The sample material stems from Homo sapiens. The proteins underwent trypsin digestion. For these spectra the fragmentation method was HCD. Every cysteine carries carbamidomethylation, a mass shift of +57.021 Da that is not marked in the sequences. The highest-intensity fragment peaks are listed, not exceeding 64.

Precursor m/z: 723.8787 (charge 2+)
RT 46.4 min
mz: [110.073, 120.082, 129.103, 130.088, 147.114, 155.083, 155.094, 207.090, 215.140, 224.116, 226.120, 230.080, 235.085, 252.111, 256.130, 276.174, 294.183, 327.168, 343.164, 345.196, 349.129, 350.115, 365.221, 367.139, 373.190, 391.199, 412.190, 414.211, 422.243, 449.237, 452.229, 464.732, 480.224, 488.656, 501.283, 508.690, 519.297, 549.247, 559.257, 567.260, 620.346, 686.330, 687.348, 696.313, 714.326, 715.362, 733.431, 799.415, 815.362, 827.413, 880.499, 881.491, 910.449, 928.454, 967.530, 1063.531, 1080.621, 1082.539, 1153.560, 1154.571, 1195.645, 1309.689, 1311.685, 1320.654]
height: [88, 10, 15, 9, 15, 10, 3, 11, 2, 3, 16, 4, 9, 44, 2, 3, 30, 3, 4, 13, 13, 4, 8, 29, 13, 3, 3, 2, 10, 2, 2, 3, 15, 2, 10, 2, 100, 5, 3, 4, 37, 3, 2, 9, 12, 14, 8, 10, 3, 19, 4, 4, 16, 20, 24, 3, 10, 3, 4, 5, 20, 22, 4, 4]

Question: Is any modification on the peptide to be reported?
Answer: Yes. Present: deamidation on N3.

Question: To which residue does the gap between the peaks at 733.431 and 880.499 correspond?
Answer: The match is phenylalanine (F): gap 147.068, residue mass 147.068.

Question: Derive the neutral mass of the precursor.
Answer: 1445.743 Da = 2 × (m/z − 1.00728).

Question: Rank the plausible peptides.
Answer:
1. HNN[+0.9840]LSFITPGAFK | 0.99

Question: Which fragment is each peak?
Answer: H immonium at 110.073, F immonium at 120.082, y1-H2O at 129.103, y1-NH3 at 130.088, y1 at 147.114, internal-PG at 155.083, internal-IT at 215.140, a2 at 224.116, internal-PGA at 226.120, internal-NN[+0.9840] at 230.080, b2-NH3 at 235.085, b2 at 252.111, internal-TPG at 256.130, y2-H2O at 276.174, y2 at 294.183, internal-TPGA at 327.168, internal-NN[+0.9840]L at 343.164, b3-H2O at 349.129, b3-NH3 at 350.115, y3 at 365.221, b3 at 367.139, internal-PGAF at 373.190, b7^2+ at 414.211, y4 at 422.243, a4 at 452.229, b8^2+ at 464.732, b4 at 480.224, y5 at 519.297, b5-H2O at 549.247, b5 at 567.260, y6 at 620.346, a6 at 686.330, b6-H2O at 696.313, b6 at 714.326, p-NH3^2+ at 715.362, y7 at 733.431, a7 at 799.415, b7 at 827.413, y8 at 880.499, b8-H2O at 910.449, b8 at 928.454, y9 at 967.530, y10 at 1080.621, b10 at 1082.539, y11 at 1195.645, y12 at 1309.689

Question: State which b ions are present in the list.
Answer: b2, b3, b4, b5, b6, b7, b8 and b10.

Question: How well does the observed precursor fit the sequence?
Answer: The calculated value is m/z 723.8724, and the resulting error is +8.7 ppm.

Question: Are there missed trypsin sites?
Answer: Missed cleavages: none.

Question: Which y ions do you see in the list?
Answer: y1, y2, y3, y4, y5, y6, y7, y8, y9, y10, y11 and y12.